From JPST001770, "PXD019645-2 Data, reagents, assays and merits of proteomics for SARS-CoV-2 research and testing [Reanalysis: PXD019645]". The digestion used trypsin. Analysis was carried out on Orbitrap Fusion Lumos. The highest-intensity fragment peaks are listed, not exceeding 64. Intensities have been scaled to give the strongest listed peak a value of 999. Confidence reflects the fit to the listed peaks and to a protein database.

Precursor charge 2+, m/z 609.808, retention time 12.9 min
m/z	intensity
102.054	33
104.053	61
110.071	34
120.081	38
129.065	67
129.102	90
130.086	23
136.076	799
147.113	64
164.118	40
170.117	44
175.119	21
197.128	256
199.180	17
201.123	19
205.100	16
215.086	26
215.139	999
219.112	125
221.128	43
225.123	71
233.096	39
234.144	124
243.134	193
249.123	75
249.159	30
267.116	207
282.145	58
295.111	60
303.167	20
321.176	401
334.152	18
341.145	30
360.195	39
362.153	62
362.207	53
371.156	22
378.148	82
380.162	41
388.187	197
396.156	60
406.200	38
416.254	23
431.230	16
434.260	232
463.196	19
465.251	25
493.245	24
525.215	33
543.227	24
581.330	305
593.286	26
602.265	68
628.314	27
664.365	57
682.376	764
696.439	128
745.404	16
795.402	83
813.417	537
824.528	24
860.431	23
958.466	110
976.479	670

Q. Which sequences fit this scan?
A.
- EIYMTFLSSK (0.99)

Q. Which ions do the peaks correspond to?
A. 215.139 [a2] | 136.076 [imm. Y] | 682.376 [y6] | 976.479 [y8] | 813.417 [y7] | 321.176 [y3] | 581.330 [y5] | 434.260 [y4] | 267.116 [int. YM-CO] | 388.187 [b3-H2O] | 243.134 [b2] | 234.144 [y2] | 958.466 [y8-H2O] | 129.102 [y1-H2O] | 795.402 [y7-H2O] | 378.148 [int. YMT-H2O] | 249.123 [int. TF] | 225.123 [b2-H2O] | 147.113 [y1] | 362.153 [int. MTF-H2O] | 104.053 [imm. M] | 295.111 [int. YM] | 396.156 [int. YMT] | 664.365 [y6-H2O] | 362.207 [int. TFL] | 221.128 [int. TF-CO] | 380.162 [int. MTF] | 233.096 [int. MT] | 120.081 [imm. F] | 406.200 [b3] | 102.054 [a1] | 215.086 [int. MT-H2O] | 493.245 [int. MTFL] | 543.227 [int. YMTF] | 416.254 [y4-H2O] | 130.086 [y1-NH3] | 303.167 [y3-H2O] | 201.123 [int. LS] | 205.100 [int. MT-CO]

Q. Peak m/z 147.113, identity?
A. At m/z 147.113: y1, corresponding to the last residue (K), charge 1+.

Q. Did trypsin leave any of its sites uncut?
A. No missed sites.

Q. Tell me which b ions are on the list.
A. b2 and b3.